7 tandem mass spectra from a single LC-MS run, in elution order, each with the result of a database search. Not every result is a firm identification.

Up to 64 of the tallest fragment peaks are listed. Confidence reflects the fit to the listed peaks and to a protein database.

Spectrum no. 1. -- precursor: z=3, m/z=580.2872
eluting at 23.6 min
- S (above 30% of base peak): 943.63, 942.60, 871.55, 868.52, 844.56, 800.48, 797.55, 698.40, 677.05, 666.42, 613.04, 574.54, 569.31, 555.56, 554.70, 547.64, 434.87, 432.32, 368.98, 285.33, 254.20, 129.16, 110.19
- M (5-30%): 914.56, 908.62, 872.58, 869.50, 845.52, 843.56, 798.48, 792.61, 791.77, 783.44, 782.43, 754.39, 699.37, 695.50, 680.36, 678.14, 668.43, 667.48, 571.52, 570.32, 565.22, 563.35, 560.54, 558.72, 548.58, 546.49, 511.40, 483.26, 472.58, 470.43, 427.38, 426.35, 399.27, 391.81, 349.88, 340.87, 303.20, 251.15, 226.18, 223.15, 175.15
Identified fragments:
y1 175.15
y2 303.20
y3 432.32
y4 569.31
y5 698.40
y5++ 349.88
y6 797.55
y6++ 399.27
y7 868.52
y7++ 434.87
y8++ 470.43
b2 254.20
b5 511.40
b8 800.48
b9 871.55
b10 942.60
y5-H2O 680.36
b7-NH3 668.43
b8-H2O++ 391.81
a1 129.16
a2 226.18
y4++ or y2-H2O 285.33
parent-H2O+++ 574.54
Imm-H 110.19
y4 isotope 570.32
y5 isotope 699.37
y6 isotope 798.48
y7 isotope 869.50
b9 isotope 872.58
b10 isotope 943.63
Candidate: RPASVSSS[+27.9949]AAVEHEQR
Estimated probability: 0.50
Other contenders: RPASVSS[+27.9949]SAAVEHEQR [0.25]; RPASVS[+27.9949]SSAAVEHEQR [0.10]
The fragments leave the site open.

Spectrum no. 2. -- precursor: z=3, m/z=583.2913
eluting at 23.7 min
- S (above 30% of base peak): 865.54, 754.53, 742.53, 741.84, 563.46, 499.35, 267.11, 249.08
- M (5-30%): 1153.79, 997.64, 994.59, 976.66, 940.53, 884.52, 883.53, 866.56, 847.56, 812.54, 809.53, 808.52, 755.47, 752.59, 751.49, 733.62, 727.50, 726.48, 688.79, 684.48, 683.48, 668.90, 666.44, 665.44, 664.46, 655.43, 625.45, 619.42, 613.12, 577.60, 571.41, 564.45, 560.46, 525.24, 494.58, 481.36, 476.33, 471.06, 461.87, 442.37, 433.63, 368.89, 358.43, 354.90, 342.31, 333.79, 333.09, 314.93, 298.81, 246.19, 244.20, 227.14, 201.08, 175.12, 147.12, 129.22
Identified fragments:
y1 175.12
y4 476.33
y5 563.46
y6 664.46
y7 751.49
y8 808.52
y9 865.54
y10 994.59
y13++ 625.45
b2 244.20
b6++ 298.81
b7 683.48
b7++ 342.31
b8 754.53
b9 883.53
b9++ 442.37
b10 940.53
b10++ 471.06
b11 997.64
y9-H2O 847.56
y10-H2O 976.66
b2-NH3 227.14
b5-H2O 481.36
b10-H2O++ 461.87
a7 655.43
a8 726.48
b5 or b11++ 499.35
parent-H2O+++ 577.60
y5 isotope 564.45
b7 isotope 684.48
y7 isotope 752.59
b8 isotope 755.47
y8 isotope 809.53
y9 isotope 866.56
b9 isotope 884.52
Candidate: SRPGTPSAEGGSTSSTLR
Estimated probability: 0.99
Modifications: none
Chemical formula: C69H118N24O29
Peptide ends: one end was not made by the enzyme

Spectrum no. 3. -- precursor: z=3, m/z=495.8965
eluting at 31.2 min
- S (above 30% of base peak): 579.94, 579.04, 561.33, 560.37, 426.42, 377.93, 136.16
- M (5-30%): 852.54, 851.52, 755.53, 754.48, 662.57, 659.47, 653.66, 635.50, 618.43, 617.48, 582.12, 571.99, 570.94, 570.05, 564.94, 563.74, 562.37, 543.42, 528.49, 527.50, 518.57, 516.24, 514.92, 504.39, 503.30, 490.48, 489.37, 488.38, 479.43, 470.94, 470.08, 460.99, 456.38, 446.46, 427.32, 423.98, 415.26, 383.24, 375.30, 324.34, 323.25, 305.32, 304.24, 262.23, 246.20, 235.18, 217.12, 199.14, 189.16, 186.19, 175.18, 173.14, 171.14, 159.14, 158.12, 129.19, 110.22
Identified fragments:
y1 175.18
y2 262.23
y3 375.30
y4 489.37
y5 617.48
y6 754.48
y6++ 377.93
y7 851.52
y7++ 426.42
y8++ 470.08
y9++ 527.50
y10++ 579.04
y11++ 635.50
b2 217.12
y1-NH3 158.12
y8-H2O++ 460.99
b2-H2O 199.14
b4-H2O 415.26
a2 189.16
Imm-H 110.22
y5 isotope 618.43
y6 isotope 755.53
y7 isotope 852.54
Candidate: ESLCDSPHQNLSR
Estimated probability: 0.90

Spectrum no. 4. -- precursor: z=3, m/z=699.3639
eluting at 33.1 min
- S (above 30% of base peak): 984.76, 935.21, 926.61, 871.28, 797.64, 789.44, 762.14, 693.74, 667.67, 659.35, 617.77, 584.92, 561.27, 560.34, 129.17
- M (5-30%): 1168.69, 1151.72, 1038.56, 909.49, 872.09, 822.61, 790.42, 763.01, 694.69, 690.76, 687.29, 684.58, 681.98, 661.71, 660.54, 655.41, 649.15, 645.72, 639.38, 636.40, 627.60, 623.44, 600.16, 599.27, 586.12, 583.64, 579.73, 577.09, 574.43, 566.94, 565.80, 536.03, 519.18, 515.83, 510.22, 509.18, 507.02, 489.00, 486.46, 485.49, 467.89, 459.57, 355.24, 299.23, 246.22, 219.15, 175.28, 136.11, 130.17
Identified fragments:
y1 175.28
y7 789.44
y11 1168.69
y11++ 584.92
y12++ 649.15
y14++ 762.14
y15++ 797.64
y16++ 871.28
y17++ 935.21
y18++ 984.76
b5 574.43
parent-H2O+++ 693.74
y7 isotope 790.42
Candidate: KVQFAPEKPGPQPS[+27.9949]AETTR
Estimated probability: 0.80

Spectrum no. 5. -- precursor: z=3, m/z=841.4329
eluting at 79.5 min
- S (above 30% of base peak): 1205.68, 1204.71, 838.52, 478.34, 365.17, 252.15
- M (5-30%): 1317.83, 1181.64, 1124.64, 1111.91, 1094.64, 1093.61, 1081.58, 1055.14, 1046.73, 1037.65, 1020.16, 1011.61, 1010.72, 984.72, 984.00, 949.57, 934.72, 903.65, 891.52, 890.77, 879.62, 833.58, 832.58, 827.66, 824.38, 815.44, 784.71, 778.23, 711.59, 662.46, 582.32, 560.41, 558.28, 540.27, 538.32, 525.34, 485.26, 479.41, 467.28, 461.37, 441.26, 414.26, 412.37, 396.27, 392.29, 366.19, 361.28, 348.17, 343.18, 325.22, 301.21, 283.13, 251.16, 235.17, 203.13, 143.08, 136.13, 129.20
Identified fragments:
y4 412.37
y5 525.34
y8 838.52
y10 1037.65
y11 1124.64
y12 1181.64
y20++ 934.72
y21++ 984.00
y23++ 1055.14
y24++ 1111.91
b2 143.08
b4 301.21
b5 414.26
b6 485.26
y1-H2O 129.20
y9-NH3 949.57
y22-H2O++ 1010.72
b4-H2O 283.13
b5-H2O 396.27
b6-H2O 467.28
b7-H2O 538.32
b16-H2O++ 662.46
Candidate: AAASLAAVSGTAAAS[+27.9949]LGSAQPTDLGAHK
Estimated probability: 0.20
Other contenders: AAASLAAVSGT[+27.9949]AAASLGSAQPTDLGAHK [0.10]; AAASLAAVS[+27.9949]GTAAASLGSAQPTDLGAHK [0.05]
The fragments leave the site open.

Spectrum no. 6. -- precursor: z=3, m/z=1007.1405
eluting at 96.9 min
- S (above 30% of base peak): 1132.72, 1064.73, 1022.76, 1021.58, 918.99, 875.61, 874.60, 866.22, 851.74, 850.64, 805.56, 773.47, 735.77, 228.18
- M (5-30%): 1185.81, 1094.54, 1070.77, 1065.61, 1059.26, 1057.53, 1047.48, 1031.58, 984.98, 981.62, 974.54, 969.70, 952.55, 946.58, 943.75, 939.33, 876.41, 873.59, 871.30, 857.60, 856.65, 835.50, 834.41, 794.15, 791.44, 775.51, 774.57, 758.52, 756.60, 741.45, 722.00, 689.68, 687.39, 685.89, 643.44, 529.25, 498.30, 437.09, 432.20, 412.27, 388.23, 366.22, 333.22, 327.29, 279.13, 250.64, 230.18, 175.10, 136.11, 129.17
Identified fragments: -
Candidate: none found

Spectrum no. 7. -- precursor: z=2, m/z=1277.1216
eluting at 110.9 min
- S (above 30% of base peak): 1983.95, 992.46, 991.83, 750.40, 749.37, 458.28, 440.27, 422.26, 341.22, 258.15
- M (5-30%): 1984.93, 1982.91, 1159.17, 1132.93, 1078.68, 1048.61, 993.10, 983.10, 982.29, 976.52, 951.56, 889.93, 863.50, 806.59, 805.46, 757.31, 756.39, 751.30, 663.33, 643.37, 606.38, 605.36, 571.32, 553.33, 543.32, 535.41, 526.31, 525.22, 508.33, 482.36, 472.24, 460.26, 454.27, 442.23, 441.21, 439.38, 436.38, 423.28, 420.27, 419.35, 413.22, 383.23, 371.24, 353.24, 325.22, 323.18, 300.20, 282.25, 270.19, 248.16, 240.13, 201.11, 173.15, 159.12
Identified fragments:
y2 248.16
y4 420.27
y5 606.38
y6 663.33
y7 750.40
y8 863.50
y9 976.52
y20 1982.91
y20++ 991.83
y21++ 1048.61
b3 258.15
b4 371.24
b5 458.28
b6 571.32
y20-H2O++ 983.10
b3-H2O 240.13
b4-H2O 353.24
b5-H2O 440.27
b6-H2O 553.33
a6 543.32
Imm-W 159.12
b5-H2O isotope 441.21
y7 isotope 751.30
y20 isotope 1983.95
Candidate: VASISLPTSCASAGTQCLISGWGN[+0.9840]TK
Estimated probability: 0.85

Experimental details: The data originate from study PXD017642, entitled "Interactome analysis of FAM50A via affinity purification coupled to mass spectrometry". Sample from Homo sapiens. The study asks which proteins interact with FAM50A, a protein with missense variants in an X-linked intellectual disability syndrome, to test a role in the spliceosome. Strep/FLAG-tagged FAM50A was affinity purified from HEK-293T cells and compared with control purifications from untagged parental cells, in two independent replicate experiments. The sample: strain: HEK-293T/17; material: cells, whole-cell extract; extract: streptavidin affinity purification, on-bead tryptic digest. The proteins were cleaved with trypsin. Run on Orbitrap Fusion, fragmented with HCD. Fragment masses are of low resolution, good to about 0.5 m/z.